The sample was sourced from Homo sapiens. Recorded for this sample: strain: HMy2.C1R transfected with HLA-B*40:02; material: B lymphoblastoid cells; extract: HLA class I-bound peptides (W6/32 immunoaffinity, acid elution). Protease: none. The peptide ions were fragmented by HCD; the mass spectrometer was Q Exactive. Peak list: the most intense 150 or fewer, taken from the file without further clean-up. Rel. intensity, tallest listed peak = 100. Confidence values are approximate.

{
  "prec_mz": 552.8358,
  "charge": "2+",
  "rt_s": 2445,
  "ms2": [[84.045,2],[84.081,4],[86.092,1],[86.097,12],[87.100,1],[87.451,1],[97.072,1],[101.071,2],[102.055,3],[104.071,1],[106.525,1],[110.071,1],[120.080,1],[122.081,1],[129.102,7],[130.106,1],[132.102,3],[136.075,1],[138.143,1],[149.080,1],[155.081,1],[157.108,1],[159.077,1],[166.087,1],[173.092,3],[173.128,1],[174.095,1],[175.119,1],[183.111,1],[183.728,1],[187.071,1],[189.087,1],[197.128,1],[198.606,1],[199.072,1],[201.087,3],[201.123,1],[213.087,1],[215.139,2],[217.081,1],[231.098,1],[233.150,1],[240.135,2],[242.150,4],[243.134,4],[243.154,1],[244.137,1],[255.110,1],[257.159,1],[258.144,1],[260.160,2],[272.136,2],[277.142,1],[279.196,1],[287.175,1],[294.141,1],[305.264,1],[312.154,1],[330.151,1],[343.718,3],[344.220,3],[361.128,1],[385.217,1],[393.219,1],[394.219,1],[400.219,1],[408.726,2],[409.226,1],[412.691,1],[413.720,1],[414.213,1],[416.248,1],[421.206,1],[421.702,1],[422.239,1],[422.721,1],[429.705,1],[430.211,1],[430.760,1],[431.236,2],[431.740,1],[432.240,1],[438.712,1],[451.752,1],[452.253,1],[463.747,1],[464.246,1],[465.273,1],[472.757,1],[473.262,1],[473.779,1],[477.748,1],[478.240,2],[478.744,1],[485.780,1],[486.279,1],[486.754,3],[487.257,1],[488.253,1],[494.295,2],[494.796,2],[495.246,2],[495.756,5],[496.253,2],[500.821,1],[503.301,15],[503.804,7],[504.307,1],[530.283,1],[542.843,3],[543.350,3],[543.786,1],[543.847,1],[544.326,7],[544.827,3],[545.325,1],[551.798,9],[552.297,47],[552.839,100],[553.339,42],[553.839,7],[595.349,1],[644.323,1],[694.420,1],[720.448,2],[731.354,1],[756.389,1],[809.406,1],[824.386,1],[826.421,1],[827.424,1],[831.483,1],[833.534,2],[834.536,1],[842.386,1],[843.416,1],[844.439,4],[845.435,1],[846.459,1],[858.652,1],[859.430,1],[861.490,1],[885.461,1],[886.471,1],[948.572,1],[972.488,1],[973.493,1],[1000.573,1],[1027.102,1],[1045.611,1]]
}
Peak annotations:
| m/z | ion |
|---|---|
| 86.10 | imm(L/I) |
| 87.10 | imm(L/I) iso1 |
| 110.07 | imm(H) |
| 255.11 | b2-NH3 |
| 257.16 | y2-NH3 |
| 272.14 | b2 |
| 385.22 | b3 |
| 394.22 | y3-NH3 |
| 416.25 | b7++ |
| 485.78 | b8-NH3++ |
| 486.28 | b8-NH3++ iso1 |
| 494.30 | b8++ |
| 494.80 | b8++ iso1 |
| 544.33 | precursor-NH3++ |
| 544.83 | precursor-NH3++ iso1 |
| 545.33 | precursor-NH3++ iso2 |
| 552.84 | precursor++ |
| 553.34 | precursor++ iso1 |
| 553.84 | precursor++ iso2 |
| 595.35 | b5 |
| 694.42 | b6 |
| 720.45 | y6 |
| 831.48 | b7 |
| 833.53 | y7 |
| 834.54 | y7 iso1 |
| 948.57 | y8 |
Peptide candidates: {"RDIPIVHRV": "very high, 99%"}
Mods: none | Molecular formula: C49H85N17O12 | Mass error: +0.6 ppm | Explained intensity: 48% | Cleavages seen: 7 of 8 | Protein's organism: Homo sapiens | Order taken from the database: P4-I5